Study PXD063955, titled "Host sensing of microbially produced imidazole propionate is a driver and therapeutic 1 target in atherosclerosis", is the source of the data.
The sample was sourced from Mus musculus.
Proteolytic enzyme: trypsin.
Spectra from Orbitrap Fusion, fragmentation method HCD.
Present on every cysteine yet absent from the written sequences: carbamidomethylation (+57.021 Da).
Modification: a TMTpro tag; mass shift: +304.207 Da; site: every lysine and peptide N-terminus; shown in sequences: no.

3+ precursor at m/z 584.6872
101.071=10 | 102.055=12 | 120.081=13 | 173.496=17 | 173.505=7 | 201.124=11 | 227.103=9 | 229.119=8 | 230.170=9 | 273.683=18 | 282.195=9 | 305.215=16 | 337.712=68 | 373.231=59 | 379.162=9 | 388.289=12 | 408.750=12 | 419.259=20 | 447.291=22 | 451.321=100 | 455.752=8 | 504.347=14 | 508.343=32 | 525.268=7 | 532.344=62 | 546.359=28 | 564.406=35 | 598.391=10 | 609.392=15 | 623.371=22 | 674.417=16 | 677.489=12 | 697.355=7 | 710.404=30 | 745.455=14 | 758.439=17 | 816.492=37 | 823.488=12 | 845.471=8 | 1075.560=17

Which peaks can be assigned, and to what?
451.321 y1 | 564.406 y2 | 677.489 y3 | 419.259 b1 | 532.344 b2 | 758.439 b4 | 845.471 b5 | 1075.560 b7 | 504.347 a2 | 102.055 imm E | 305.215 cleaved tag

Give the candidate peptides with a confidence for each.
NIPESTEILK (very strong, 99%)

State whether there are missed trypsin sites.
Count: 0.

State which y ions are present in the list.
y1, y2 and y3.

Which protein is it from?
Proteasome assembly chaperone 1 (Psmg1, Q9JK23), residues 266 to 275.

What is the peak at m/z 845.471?
Ion: b5. m/z: 845.471. Corresponds to the first 5 residues (NIPES), charge 1+.